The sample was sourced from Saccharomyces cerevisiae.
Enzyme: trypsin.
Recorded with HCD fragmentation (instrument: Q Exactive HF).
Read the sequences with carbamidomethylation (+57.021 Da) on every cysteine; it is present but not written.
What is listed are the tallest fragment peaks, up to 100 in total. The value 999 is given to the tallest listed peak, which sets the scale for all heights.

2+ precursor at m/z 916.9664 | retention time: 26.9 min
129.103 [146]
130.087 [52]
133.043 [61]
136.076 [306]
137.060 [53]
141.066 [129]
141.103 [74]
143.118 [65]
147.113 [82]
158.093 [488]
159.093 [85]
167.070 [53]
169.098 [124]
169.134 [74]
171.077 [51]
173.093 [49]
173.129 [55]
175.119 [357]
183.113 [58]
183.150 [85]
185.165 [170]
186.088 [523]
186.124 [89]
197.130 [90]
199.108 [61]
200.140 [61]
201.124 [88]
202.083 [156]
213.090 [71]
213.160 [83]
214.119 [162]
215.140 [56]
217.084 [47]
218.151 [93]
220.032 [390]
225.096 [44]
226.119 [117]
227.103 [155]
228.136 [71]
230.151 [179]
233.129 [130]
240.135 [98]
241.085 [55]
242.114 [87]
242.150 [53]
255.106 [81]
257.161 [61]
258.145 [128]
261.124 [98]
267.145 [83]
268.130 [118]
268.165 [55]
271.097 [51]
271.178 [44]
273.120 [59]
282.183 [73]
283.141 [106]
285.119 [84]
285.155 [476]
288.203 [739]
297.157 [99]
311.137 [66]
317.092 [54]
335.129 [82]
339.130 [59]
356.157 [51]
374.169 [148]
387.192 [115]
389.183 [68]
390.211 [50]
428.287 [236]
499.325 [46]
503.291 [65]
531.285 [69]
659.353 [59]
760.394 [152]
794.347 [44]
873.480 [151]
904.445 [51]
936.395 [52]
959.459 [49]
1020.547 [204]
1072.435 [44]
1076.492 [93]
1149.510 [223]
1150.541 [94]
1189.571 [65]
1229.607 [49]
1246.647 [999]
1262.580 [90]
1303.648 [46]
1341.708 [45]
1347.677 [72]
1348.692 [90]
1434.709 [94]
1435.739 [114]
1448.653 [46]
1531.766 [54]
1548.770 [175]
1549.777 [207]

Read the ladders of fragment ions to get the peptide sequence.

Converting the precursor at m/z 916.9664 (2+) to neutral mass gives 1831.918 Da.

Here is the y series, read from the C-terminus and starting from water plus a proton (19.018):
y1 175.119: +156.101 = R
y2 288.203: +113.084 = L/I
y4 531.285: +243.082 = maybe D + Q, or E + N, or G + W; order not shown
y5 659.353: +128.068 = Q
y6 760.394: +101.041 = T
y7 873.480: +113.086 = L/I
y8 1020.547: +147.067 = F
y10 1246.647: +226.100 = maybe E + P; order not shown
y11 1347.677: +101.030 = T
y12 1434.709: +87.032 = S
y13 1548.770: +114.061 = N
Last y ion to MH+: 284.16 = maybe Q + R; order not shown

b series, reading in from the N-terminus, initial value a proton (1.007):
b2 186.088: +185.081 = maybe A + N, or G + Q; order not shown
b3 285.155: +99.067 = V

Putting the steps together: [185.081 Da]VNST[226.100 Da]FLTQ[243.082 Da]LR. This is not a full sequence. L = Leu or Ile.

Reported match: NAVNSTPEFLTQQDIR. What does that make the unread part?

Gap 185.081 -> NA (185.080)
Gap 226.100 -> PE (226.095)
Gap 243.082 -> QD (243.086)
Its calculated mass is 1831.906 Da, and the precursor gives 1831.918.

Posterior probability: 99%
Interpreted peaks:
* 175.119 = y(1)
* 288.203 = y(2)
* 531.285 = y(4)
* 659.353 = y(5)
* 760.394 = y(6)
* 873.480 = y(7)
* 1020.547 = y(8)
* 1246.647 = y(10)
* 1347.677 = y(11)
* 1434.709 = y(12)
* 1548.770 = y(13)
* 186.088 = b(2)
* 285.155 = b(3)
* 271.178 = y(2)-NH3
* 1229.607 = y(10)-NH3
* 267.145 = b(3)-H2O
* 268.130 = b(3)-NH3
* 158.093 = a(2)
* 257.161 = a(3)
* 186.124 = int VN-CO
* 197.130 = int LT-H2O
* 199.108 = int TP
* 202.083 = int NS
* 214.119 = int VN
* 215.140 = int LT
* 227.103 = int PE
* 374.169 = int PEF
* 1348.692 = y(11) 13C
* 1549.777 = y(13) 13C